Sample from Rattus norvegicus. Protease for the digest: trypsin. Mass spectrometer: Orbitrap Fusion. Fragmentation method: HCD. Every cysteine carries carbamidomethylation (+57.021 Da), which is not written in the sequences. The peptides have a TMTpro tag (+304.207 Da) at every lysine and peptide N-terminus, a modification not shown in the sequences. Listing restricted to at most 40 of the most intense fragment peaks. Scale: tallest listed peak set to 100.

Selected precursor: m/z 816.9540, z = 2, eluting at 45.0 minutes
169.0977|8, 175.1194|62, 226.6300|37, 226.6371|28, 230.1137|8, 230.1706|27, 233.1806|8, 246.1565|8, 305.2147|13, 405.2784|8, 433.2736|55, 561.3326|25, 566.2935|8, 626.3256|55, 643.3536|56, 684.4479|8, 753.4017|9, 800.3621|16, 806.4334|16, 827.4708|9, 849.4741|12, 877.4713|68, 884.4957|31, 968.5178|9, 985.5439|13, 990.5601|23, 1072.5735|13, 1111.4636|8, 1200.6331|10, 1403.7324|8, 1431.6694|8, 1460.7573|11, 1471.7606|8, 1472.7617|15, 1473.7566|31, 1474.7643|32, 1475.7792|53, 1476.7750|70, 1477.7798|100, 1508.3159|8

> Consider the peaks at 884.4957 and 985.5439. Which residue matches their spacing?
The observed gap, 101.0482, agrees with the residue mass of threonine (T), 101.0477.

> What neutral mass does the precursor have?
1631.893 Da, from (m/z − 1.00728) × 2.

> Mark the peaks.
int(PA) at 169.0977, y1 at 175.1194, int(TQ) at 230.1137, y2 at 246.1565, tag ion at 305.2147, a1 at 405.2784, b1 at 433.2736, b2 at 561.3326, y6-17 at 626.3256, y6 at 643.3536, b5 at 806.4334, y8 at 827.4708, a6 at 849.4741, b6 at 877.4713, y9 at 884.4957, y10-17 at 968.5178, y10 at 985.5439, b7 at 990.5601, y11 at 1072.5735, y12 at 1200.6331

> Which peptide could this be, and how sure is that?
- QQSTGAIPATQAR (confidence 99%)

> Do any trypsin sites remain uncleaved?
None.